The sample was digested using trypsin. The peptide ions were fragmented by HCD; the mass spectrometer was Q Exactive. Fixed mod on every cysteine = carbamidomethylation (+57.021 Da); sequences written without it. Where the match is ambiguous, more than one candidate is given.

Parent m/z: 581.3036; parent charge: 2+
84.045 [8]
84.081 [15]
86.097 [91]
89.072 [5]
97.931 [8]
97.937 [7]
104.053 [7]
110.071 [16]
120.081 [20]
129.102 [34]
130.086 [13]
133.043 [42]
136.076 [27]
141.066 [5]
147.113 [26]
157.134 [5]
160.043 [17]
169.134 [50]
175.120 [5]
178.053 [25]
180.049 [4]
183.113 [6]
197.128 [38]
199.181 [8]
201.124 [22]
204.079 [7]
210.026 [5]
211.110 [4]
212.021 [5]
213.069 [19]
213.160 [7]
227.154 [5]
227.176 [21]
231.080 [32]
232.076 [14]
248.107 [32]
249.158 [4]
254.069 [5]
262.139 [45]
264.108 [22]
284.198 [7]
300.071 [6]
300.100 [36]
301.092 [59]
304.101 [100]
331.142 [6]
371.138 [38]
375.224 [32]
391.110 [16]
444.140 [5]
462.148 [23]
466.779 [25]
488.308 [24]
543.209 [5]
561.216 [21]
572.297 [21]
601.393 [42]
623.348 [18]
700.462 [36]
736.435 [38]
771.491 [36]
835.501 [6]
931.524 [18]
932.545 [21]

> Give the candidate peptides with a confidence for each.
[+27.9949]-MACAVLLLDK [85%]

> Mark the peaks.
m/z 84.08: imm(K-NH3)
m/z 86.10: imm(L/I)
m/z 104.05: imm(M)
m/z 129.10: y1-H2O
m/z 130.09: y1-NH3
m/z 133.04: imm(C(cam))
m/z 147.11: y1
m/z 160.04: b1
m/z 213.07: b2-H2O
m/z 231.08: b2
m/z 262.14: y2
m/z 284.20: int. AVL
m/z 331.14: int. CAV
m/z 375.22: y3
m/z 391.11: b3
m/z 444.14: b4-H2O
m/z 462.15: b4
m/z 488.31: y4
m/z 543.21: b5-H2O
m/z 561.22: b5
m/z 572.30: prec-H2O(2+)
m/z 601.39: y5
m/z 700.46: y6
m/z 771.49: y7
m/z 931.52: y8

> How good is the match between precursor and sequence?
The deviation from the calculated m/z of 581.3040 is -0.6 ppm.